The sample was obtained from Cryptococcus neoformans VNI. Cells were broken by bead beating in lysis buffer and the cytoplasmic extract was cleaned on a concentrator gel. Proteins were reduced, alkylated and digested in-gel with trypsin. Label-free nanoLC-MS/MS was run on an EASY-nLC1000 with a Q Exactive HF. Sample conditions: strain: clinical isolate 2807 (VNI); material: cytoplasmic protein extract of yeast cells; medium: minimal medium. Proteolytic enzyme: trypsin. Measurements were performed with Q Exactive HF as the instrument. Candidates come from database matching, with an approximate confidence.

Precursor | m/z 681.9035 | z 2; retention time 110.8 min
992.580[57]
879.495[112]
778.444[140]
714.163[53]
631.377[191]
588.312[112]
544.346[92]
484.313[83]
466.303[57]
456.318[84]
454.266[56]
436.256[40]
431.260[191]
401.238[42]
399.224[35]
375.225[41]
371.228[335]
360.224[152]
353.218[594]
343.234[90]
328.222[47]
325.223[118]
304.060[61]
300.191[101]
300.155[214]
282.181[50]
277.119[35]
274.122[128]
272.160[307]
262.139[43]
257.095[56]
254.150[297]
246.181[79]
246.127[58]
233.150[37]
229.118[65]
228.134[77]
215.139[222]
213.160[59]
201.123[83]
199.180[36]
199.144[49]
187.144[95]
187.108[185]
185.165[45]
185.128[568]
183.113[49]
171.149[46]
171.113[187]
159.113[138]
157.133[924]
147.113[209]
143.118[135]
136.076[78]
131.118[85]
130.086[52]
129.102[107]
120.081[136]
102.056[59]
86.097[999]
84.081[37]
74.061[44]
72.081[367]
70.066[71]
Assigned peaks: {"y1 +K": 147.113, "y2 +V": 246.181, "y3 +N": 360.224, "y4 +A": 431.260, "y5 +L": 544.346, "y6 +S": 631.377, "y7 +F": 778.444, "y8 +T": 879.495, "y9 +L": 992.580, "b2 +AI": 185.128, "b3 +S": 272.160, "b4 +V": 371.228, "b5 +L": 484.313, "y1-H2O": 129.102, "y1-NH3": 130.086, "b3-H2O": 254.150, "b4-H2O": 353.218, "b5-H2O": 466.303, "a2": 157.133, "a4": 343.234, "a5": 456.318, "int. SV-CO": 159.113, "int. IS-H2O": 183.113, "int. VL-CO": 185.165, "int. SV": 187.108, "int. LT-CO": 187.144, "int. IS": 201.123, "int. VL": 213.160, "int. LT": 215.139, "int. ISV-H2O": 282.181, "int. ISV": 300.191, "int. SVLT": 401.238, "imm V": 72.081, "imm T": 74.061, "imm K-NH3": 84.081, "imm L/I": 86.097, "imm F": 120.081}
Candidate: AISVLTFSLANVK (99%)
Modifications: none | Theoretical neutral mass: 1361.7919 Da | Mass error: +0.4 ppm | Matched intensity: 78% | Bonds covered: 11 of 12 | Protein: Thiaminase-2/PQQC domain-containing protein (CNAG_05575, J9VX22) | Location: 82-94 | Taxon: Cryptococcus neoformans | Order taken from the database: A1-I2